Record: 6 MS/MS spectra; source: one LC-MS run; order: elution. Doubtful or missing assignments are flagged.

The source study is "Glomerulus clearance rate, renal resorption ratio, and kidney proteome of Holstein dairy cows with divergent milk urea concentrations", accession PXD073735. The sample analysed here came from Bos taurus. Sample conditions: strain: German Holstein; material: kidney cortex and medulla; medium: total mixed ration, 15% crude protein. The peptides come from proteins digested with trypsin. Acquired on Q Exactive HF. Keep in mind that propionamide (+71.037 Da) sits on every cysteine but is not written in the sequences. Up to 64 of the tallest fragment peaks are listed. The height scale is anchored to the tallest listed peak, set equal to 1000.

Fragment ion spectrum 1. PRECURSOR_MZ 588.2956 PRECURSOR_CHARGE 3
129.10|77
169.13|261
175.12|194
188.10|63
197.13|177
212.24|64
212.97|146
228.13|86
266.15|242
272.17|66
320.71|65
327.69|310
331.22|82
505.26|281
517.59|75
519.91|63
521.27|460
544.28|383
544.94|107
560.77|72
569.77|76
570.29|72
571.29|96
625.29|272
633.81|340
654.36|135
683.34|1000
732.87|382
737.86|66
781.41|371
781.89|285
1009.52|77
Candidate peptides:
- GGSPVVQEPEEPPERR	0.99
Modified residues: none
From protein: Ankyrin 2 (ANK2, A0AAA9T728)
Location: 3864-3879
Taxon: Bos taurus
Annotation:
175.12,y1 +R
331.22,y2 +R
654.36,y5 +PPE
327.69,y5 2+
1009.52,y8 +PEE
505.26,y8 2+
569.77,y9 2+ +E
633.81,y10 2+ +Q
683.34,y11 2+ +V
732.87,y12 2+ +V
781.41,y13 2+ +P
521.27,y13 3+
560.77,y9-H2O 2+
625.29,y10-NH3 2+
169.13,int PV-CO
197.13,int PV
228.13,int VQ

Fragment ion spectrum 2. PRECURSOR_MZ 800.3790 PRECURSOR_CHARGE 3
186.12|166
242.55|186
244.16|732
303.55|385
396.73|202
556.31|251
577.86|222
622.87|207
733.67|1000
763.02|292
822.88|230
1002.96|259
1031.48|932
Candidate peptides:
- ISHGFSMRPDLCAQDNPTNPK	0.60
Annotation:
244.16,y2 +PK
556.31,y5 +PTN
1002.96,y17 2+
1031.48,y18 2+ +G

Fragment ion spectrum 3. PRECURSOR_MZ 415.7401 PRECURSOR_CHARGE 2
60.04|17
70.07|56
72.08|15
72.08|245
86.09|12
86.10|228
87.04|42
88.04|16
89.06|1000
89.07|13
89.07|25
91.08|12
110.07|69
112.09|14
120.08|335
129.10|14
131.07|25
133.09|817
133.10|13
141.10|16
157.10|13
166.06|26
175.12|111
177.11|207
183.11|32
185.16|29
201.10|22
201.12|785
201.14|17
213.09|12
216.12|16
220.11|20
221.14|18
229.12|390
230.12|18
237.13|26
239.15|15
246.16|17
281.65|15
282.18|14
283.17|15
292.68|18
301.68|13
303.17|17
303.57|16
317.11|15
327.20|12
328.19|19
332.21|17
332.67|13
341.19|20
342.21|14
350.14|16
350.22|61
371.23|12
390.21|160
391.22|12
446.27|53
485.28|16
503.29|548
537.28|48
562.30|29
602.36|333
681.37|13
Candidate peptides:
- DLVGSLAR	0.98
Modified residues: none
From protein: NAD-dependent protein deacetylase (SIRT3, G5E521)
Location: 279-286
Taxon: Bos taurus
Annotation:
175.12,y1 +R
246.16,y2 +A
446.27,y4 +SL
503.29,y5 +G
602.36,y6 +V
301.68,y6 2+
229.12,b2 +DL
328.19,b3 +V
342.21,y3-NH3
485.28,y5-H2O
292.68,y6-H2O 2+
88.04,a1
201.12,a2
129.10,int VG-CO
157.10,int VG
60.04,immonium S
72.08,immonium V
86.10,immonium L/I
112.09,immonium R-NH3
Looks chimeric with: LVHPDFFSQR, 3+, precursor 415.88. Ions: b3 350.22, y3 390.21, y4 537.28, b5 562.30

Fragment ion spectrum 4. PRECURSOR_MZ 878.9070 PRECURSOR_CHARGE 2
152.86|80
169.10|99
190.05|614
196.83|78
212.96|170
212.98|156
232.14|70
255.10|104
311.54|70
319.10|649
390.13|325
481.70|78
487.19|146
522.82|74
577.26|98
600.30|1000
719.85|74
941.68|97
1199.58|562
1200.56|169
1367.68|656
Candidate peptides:
- [+42.0106]-M[+15.9949]EAPAPPSELVSEEGR	0.90
Modified residues: acetylation on the N-terminus and oxidation on M1
From protein: Guanine nucleotide exchange factor MSS4 (RABIF, Q32P83)
Location: 1-16
Taxon: Bos taurus
Annotation:
232.14,y2 +GR
577.26,y5 +SEE
1199.58,y11
600.30,y11 2+
1367.68,y13 +PA
190.05,b1 +[+42.0106]-M[+15.9949]
319.10,b2 +E
390.13,b3 +A
487.19,b4 +P
255.10,b2-CH4SO
169.10,int AP

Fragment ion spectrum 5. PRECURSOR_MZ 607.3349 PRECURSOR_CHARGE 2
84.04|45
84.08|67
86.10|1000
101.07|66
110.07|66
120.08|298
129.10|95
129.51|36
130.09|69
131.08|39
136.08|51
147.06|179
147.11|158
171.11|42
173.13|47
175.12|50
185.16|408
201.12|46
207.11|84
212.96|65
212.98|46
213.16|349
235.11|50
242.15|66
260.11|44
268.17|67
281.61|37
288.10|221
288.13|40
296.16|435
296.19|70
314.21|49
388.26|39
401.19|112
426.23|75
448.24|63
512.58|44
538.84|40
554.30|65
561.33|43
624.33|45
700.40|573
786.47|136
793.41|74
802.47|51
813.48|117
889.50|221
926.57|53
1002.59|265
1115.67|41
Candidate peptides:
- [+42.0106]-ACLIPSQLQK	0.99
Modified residues: acetylation on the N-terminus
From protein: Phytanoyl-CoA dioxygenase domain-containing protein 1 (PHYHD1, A0AAA9T328)
Location: 2-11
Taxon: Bos taurus
Annotation:
147.11,y1 +K
388.26,y3 +LQ
700.40,y6 +PSQ
813.48,y7 +I
926.57,y8 +L
288.10,b2 +[+42.0106]-AC
401.19,b3 +L
129.10,y1-H2O
130.09,y1-NH3
260.11,a2
426.23,int IPSQ
84.04,immonium Q-NH3
84.08,immonium K-NH3
86.10,immonium L/I
101.07,immonium Q

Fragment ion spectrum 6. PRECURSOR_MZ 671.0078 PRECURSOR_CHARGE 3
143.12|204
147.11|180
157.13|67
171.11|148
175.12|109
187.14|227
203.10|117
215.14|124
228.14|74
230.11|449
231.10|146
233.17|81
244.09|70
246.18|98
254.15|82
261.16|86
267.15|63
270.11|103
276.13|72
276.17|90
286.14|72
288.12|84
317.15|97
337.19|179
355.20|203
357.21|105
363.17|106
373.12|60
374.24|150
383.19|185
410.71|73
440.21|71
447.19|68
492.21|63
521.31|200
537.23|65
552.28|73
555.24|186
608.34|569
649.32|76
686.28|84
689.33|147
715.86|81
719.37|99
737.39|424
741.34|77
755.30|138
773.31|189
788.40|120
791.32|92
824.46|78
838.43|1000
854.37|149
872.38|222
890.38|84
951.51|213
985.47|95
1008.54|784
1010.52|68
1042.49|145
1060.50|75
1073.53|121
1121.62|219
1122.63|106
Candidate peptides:
- EGTIGDMSVLGITESFQVK	0.99
Modified residues: none
From protein: T-complex protein 1 subunit beta (CCT2, Q3ZBH0)
Location: 482-500
Taxon: Bos taurus
Annotation:
147.11,y1 +K
246.18,y2 +V
374.24,y3 +Q
521.31,y4 +F
261.16,y4 2+
608.34,y5 +S
737.39,y6 +E
838.43,y7 +T
951.51,y8 +I
1008.54,y9 +G
1121.62,y10 +L
288.12,b3 +EGT
791.32,b8
890.38,b9 +V
1060.50,b11 +LG
357.21,y3-NH3
719.37,y6-H2O
410.71,y7-H2O 2+
270.11,b3-H2O
383.19,b4-H2O
440.21,b5-H2O
555.24,b6-H2O
686.28,b7-H2O
773.31,b8-H2O
872.38,b9-H2O
985.47,b10-H2O
1042.49,b11-H2O
143.12,int IG-CO
171.11,int IG
187.14,int TI-CO
203.10,int TE-CO
215.14,int TI
228.14,int QV
231.10,int TE
276.13,int FQ
286.14,int IGD
363.17,int SFQ
492.21,int ESFQ